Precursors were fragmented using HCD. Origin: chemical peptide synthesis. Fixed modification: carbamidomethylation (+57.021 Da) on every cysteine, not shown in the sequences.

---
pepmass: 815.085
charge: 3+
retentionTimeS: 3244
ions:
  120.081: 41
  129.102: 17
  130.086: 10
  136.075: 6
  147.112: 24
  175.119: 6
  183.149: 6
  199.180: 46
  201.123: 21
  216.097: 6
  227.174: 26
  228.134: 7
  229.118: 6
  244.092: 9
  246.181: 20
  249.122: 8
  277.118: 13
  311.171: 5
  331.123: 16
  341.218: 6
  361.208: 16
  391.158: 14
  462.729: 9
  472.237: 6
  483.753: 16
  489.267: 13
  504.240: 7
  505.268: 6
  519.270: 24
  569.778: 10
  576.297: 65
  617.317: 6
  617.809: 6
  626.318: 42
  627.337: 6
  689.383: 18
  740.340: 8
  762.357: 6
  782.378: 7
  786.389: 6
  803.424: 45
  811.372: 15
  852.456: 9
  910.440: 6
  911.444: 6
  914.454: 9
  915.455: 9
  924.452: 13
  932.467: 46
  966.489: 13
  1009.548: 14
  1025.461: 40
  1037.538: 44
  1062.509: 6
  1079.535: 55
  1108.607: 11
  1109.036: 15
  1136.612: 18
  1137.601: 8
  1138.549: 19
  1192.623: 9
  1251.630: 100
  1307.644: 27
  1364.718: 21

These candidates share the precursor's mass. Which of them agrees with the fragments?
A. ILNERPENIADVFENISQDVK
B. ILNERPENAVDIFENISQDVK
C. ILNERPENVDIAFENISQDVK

Answer: B
For the b and y ions, the match counts are 16 for A, 23 for B and 16 for C.

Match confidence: secure
Fragment assignments: 1251.630: b11 | 576.297: y5 | 1079.535: y9 | 199.180: a2 | 932.467: y8 | 803.424: y7 | 1037.538: b9 | 626.318: b11(2+) | 120.081: immonium F | 1307.644: y11 | 227.174: b2 | 519.270: b9(2+) | 147.112: y1 | 201.123: int IS | 1364.718: b12 | 246.181: y2 | 1136.612: b10 | 689.383: y6 | 129.102: y1-H2O | 331.123: int SQD | 361.208: y3 | 483.753: b8(2+) | 1109.036: y19(2+) | 391.158: int FEN | 489.267: y4 | 277.118: int FE | 966.489: b8 | 1108.607: a10 | 130.086: y1-NH3 | 852.456: b7 | 915.455: y8-H2O 13C | 1192.623: y10 | 244.092: int NE | 914.454: y8-H2O | 249.122: int FE-CO | 228.134: int LN | 504.240: int IFEN | 216.097: int SQ | 617.809: b11-NH3(2+) | 1062.509: y9-NH3 | 617.317: b11-H2O(2+) | 341.218: b3 | 472.237: y4-NH3 | 229.118: int DI